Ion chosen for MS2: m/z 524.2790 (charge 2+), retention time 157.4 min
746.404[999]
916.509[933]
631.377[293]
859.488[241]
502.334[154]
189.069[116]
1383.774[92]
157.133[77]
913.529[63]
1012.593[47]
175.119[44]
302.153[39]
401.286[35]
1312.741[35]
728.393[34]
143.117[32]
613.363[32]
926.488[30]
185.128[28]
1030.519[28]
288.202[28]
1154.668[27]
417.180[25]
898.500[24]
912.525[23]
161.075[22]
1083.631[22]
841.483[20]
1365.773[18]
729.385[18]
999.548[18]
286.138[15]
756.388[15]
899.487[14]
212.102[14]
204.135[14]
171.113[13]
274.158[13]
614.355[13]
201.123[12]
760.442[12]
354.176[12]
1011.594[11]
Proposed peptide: MGIDETILR
Conf.: confident
PTMs: none
Molecular formula: C44H78N12O15S
Theoretical neutral mass: 1046.5430 Da
Precursor mass error: +0.4 ppm
Explained intensity: 84%
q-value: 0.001
Ion assignments:
ion	m/z
int(GI-CO)	143.117
a2+	161.075
int(GI)	171.113
y1+	175.119
b2+	189.069
a3+	274.158
int(GID)	286.138
y2+	288.202
b3+	302.153
y3+	401.286
b4+	417.180
y4+	502.334
y5-H2O+	613.363
y5-NH3+	614.355
y5+	631.377
y6-H2O+	728.393
y6+	746.404
y7-H2O+	841.483
y7+	859.488
y8-H2O+	898.500
y8-NH3+	899.487
y8+	916.509

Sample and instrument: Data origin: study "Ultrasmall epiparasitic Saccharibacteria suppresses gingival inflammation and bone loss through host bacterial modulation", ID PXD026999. Source organism: Schaalia odontolytica. Recorded for this sample: material: cell wall; medium: brain heart infusion (BHI) broth; time: 24 h growth; extract: mutanolysin-released cell wall proteins. Protease: trypsin. These spectra were measured on Orbitrap Fusion.